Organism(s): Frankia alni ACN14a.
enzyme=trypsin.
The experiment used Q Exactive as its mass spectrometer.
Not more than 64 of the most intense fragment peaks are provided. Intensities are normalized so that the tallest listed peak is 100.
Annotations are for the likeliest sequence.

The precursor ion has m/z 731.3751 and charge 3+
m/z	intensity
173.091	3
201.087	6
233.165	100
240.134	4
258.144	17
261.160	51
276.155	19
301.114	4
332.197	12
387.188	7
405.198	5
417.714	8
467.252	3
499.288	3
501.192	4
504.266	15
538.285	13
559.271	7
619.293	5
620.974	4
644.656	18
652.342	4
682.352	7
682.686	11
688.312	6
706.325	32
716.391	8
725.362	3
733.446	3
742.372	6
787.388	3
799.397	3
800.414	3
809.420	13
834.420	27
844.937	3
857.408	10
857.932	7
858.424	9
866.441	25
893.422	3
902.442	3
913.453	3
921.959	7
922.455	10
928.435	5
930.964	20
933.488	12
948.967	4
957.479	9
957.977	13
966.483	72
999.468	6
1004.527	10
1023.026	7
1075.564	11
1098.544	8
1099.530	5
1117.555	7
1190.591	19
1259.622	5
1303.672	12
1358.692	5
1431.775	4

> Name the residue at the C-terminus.
It is lysine (K).

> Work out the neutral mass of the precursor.
2191.103 Da, where the mass equals 3 times (m/z − 1.00728).

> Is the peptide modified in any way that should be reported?
No modifications to list.

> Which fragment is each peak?
173.091,internal-AE-CO
201.087,internal-AE
233.165,a2
258.144,y2-H2O
261.160,b2
276.155,y2
301.114,internal-ENG
332.197,b3
387.188,y3-H2O
405.198,y3
417.714,y7++
467.252,y8++
504.266,y4
538.285,y10++
619.293,y5
620.974,y17+++
644.656,y18+++
652.342,y12++
682.352,y19+++
682.686,y19+++ iso1
688.312,y6-H2O
706.325,y6
716.391,y13++
800.414,y15-H2O++
809.420,y15++
834.420,y7
857.932,y16-NH3++
866.441,y16++
921.959,y17-H2O++
922.455,y17-NH3++
930.964,y17++
933.488,y8
957.479,y18-H2O++
957.977,y18-NH3++
966.483,y18++
1004.527,y9
1023.026,y19++
1075.564,y10
1117.555,b10
1190.591,y11
1259.622,b12
1303.672,y12
1358.692,b13
1431.775,y13

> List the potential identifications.
FLAENGEKIDAAVKSDVEEK
Estimated confidence: 99%